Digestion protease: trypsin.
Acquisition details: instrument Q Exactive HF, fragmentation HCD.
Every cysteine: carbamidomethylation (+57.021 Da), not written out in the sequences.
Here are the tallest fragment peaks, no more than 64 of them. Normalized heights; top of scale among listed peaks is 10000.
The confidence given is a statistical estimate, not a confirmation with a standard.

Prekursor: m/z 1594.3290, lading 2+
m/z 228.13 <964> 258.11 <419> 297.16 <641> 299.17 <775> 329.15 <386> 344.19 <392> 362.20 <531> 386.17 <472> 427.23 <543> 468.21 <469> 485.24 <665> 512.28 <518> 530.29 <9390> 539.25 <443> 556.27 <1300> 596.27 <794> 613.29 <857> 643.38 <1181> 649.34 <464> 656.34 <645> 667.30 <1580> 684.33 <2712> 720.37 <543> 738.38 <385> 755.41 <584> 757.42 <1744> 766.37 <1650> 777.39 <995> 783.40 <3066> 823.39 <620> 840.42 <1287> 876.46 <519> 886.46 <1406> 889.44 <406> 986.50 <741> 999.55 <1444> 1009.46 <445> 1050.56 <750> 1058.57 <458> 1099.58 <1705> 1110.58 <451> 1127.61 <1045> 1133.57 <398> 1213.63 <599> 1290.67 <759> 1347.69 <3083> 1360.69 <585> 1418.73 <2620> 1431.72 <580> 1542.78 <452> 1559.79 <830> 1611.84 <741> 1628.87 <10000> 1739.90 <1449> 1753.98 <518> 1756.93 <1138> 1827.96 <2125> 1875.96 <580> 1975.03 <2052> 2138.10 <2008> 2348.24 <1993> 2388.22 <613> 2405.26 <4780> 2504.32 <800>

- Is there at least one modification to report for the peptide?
  No modifications to list.

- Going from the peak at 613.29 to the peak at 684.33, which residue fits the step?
  The separation is 71.04, consistent with alanine (A) at residue mass 71.04.

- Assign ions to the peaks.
  228.13 b2
258.11 int QE
297.16 int AQP
299.17 b3
329.15 int AQE
344.19 y3-H2O
362.20 y3
386.17 int AQEG
427.23 b4
485.24 int QLEN
512.28 y5-H2O
530.29 y5
539.25 b5-NH3
556.27 b5
596.27 b6-NH3
613.29 b6
643.38 y6
656.34 a7
667.30 b7-NH3
684.33 b7
720.37 int PIYFAQ
755.41 a8
757.42 y7
766.37 b8-NH3
783.40 b8
823.39 b9-NH3
840.42 b9
886.46 y8
999.55 y9
1050.56 b11
1110.58 y10-NH3
1127.61 y10
1213.63 b12
1290.67 y11
1347.69 y12
1360.69 b13
1418.73 y13
1431.72 b14
1559.79 b15
1611.84 y15-NH3
1628.87 y15
1739.90 y16-NH3
1756.93 y16
1827.96 y17
1975.03 y18
2138.10 y19
2348.24 y21
2388.22 y22-NH3
2405.26 y22
2504.32 y23

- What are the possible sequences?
  NIAQEGAVGPIYFAQPIAGYQLENLPAQSK
Assignment confidence: secure, 99%

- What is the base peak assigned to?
  m/z 1628.87 is due to y15, that is, the last 15 residues (PIAGYQLENLPAQSK), charge 1+.